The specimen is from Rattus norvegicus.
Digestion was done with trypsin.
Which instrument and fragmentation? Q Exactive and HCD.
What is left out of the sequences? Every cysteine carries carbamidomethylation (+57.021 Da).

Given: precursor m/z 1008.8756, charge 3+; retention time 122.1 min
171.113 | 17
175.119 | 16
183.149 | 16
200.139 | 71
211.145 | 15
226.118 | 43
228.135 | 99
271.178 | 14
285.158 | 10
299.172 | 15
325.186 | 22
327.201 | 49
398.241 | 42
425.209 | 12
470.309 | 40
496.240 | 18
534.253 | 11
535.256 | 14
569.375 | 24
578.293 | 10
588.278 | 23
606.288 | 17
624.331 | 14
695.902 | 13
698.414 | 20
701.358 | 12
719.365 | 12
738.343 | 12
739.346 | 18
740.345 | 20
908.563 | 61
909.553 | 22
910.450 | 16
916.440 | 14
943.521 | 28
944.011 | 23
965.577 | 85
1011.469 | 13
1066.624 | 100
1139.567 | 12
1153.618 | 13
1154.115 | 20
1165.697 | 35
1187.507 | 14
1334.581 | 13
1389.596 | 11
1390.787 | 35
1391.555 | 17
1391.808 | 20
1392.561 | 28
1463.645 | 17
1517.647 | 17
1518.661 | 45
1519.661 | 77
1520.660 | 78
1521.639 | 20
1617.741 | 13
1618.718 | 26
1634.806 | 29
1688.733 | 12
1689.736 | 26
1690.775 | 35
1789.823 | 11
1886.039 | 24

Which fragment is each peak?
171.11 [b2]; 175.12 [y1]; 183.15 [int. PI-28]; 200.14 [a3]; 211.15 [int. PI]; 226.12 [int. PQ]; 228.14 [b3]; 271.18 [a4]; 299.17 [b4]; 325.19 [int. PQV]; 425.21 [b6-18]; 470.31 [y4]; 496.24 [int. PPTEA]; 569.38 [y5]; 578.29 [a7]; 588.28 [b7-18]; 606.29 [b7]; 695.90 [y13^2+]; 698.41 [y6]; 701.36 [b8-18]; 719.37 [b8]; 908.56 [y8]; 943.52 [y18^2+]; 965.58 [y9]; 1011.47 [b10]; 1066.62 [y10]; 1139.57 [b11]; 1153.62 [y21^2+]; 1154.12 [y21^2+ isotope]; 1165.70 [y11]; 1390.79 [y13]; 1634.81 [b16]; 1886.04 [y18]

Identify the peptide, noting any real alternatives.
IGGAGSYIYEKPPTEAPQVTGPIEVPVVR, 0.99

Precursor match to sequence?
The calculated m/z comes out at 1008.8729, for an error of +2.7 ppm.

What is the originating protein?
Cysteine-rich protein 2 (Crip2, P36201), residues 69 to 97; number of other genes with the same peptide: 1.

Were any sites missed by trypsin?
No.

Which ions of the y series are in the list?
y1, y4, y5, y6, y8, y9, y10, y11, y13, y18 and y21.